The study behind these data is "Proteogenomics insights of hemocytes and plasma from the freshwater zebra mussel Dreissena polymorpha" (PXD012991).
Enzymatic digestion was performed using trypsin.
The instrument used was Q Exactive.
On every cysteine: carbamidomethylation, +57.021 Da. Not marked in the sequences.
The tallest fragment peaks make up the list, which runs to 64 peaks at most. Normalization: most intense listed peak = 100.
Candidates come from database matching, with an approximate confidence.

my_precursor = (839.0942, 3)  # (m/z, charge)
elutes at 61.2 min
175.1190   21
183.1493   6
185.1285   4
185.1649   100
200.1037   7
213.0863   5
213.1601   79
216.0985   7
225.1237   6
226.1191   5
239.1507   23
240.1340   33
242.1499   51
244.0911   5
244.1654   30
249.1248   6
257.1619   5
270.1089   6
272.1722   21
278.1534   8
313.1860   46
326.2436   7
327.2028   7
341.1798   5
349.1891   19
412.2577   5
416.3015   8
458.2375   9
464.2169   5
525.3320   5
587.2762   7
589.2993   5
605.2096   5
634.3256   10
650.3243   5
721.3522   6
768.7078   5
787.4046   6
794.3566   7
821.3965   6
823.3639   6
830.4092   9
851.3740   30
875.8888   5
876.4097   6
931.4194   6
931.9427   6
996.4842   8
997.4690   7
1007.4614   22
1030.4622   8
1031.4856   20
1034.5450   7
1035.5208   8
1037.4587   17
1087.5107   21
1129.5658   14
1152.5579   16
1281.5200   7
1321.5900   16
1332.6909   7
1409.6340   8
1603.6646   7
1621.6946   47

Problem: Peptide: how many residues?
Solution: The peptide is 22 residues long.

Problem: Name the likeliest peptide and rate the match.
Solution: IVLQAIQKPDKDEWGCGLDAMK - very high, 99%

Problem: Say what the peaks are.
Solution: AI internal (185.1285) | a2 (185.1649) | QA internal (200.1037) | PD internal (213.0863) | b2 (213.1601) | LQ internal (242.1499) | QK internal (257.1619) | y2 (278.1534) | LQA internal (313.1860) | b3 (326.2436) | KPD internal (341.1798) | y3 (349.1891) | VLQA internal (412.2577) | y4 (464.2169) | b5 (525.3320) | y6 (634.3256) | y7 (794.3566) | y8 (851.3740) | y18^2+ (1031.4856) | y9 (1037.4587) | y11 (1281.5200) | y12 (1409.6340) | y14-18 (1603.6646) | y14 (1621.6946)

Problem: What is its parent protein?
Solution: Ferritin (DPMN_109292, A0A9D4KAD2), residues 78 to 99.

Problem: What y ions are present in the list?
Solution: y2, y3, y4, y6, y7, y8, y9, y11, y12, y14 and y18.

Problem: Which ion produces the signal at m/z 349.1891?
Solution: Identity of m/z 349.1891: y3 - the last 3 residues (AMK), charge 1+.